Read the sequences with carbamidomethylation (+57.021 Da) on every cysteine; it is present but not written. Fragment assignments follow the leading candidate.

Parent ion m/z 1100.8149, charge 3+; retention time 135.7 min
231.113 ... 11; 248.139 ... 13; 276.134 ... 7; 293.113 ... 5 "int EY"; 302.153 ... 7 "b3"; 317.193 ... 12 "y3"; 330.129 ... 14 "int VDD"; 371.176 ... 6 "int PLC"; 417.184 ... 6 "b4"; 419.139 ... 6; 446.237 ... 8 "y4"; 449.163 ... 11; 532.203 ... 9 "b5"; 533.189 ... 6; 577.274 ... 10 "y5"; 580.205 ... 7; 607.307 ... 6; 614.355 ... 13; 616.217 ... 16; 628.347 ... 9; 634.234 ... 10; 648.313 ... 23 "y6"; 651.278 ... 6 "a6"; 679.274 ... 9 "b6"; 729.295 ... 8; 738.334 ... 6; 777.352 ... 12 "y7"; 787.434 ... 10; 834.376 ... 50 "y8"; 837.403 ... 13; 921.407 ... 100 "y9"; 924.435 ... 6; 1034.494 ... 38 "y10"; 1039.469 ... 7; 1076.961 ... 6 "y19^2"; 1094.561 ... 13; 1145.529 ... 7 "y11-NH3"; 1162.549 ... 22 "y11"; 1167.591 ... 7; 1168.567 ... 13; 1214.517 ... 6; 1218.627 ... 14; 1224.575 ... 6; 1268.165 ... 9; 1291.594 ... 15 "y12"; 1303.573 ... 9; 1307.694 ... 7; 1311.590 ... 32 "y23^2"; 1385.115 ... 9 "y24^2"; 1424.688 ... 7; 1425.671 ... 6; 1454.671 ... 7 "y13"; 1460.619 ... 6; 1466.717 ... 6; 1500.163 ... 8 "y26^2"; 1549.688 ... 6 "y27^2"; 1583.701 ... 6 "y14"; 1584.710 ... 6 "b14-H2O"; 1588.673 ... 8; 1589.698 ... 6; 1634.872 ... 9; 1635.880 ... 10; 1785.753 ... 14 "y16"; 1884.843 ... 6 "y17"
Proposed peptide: AMVDDFPLCVHMVSDEYEQLSGEAMEAAR, firm, 99%
Mods: only the fixed ones; Error: -0.4 ppm; Backbone bonds with an ion: 20 of 28; Protein match: 60S ribosomal protein L10 (NEMVEDRAFT_v1g178746, A7RJH6); Residues: 41-69; Species: Nematostella vectensis; Order taken from the database: A1-M2, P7-V10, H11-M12, S14-D15, A27-R29

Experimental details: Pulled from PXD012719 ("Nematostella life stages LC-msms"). Source organism: Nematostella vectensis. Enzyme used for proteolysis: trypsin. How were the spectra acquired? On Q Exactive, using HCD.